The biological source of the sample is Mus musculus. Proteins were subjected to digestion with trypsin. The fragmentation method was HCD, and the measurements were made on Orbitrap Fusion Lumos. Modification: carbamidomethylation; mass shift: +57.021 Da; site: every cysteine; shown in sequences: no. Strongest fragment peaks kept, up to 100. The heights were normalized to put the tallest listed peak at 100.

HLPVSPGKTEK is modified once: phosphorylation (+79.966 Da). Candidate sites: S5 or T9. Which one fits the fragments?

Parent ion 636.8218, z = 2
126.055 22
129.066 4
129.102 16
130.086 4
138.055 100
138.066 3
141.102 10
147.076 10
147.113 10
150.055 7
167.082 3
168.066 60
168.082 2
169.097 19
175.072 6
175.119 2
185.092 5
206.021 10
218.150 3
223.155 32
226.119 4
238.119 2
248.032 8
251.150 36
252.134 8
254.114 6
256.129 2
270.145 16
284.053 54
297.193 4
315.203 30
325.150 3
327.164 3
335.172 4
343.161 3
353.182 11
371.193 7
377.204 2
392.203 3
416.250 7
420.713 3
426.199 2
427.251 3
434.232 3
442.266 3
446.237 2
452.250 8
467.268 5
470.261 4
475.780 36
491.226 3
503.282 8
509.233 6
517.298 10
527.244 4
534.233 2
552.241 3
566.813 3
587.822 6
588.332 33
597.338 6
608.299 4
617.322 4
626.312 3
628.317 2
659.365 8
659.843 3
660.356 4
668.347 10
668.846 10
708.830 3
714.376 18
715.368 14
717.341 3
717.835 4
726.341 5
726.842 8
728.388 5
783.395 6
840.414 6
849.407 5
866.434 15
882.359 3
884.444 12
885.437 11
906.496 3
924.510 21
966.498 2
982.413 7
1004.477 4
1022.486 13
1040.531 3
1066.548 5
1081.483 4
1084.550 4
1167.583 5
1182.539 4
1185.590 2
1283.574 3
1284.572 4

The residue carrying it is S5: HLPVS[+79.9663]PGKTEK. The evidence from y3 at 377.204 and y6 at 659.365 fits S5 and not T9.

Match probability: 0.95
Identified fragments:
m/z 129.10: y1-H2O
m/z 130.09: y1-NH3
m/z 147.11: y1
m/z 223.16: a2
m/z 251.15: b2
m/z 377.20: y3
m/z 659.37: y6
m/z 728.39: y7-H3PO4
m/z 924.51: y9-H3PO4
m/z 1004.48: y9-H2O
m/z 1022.49: y9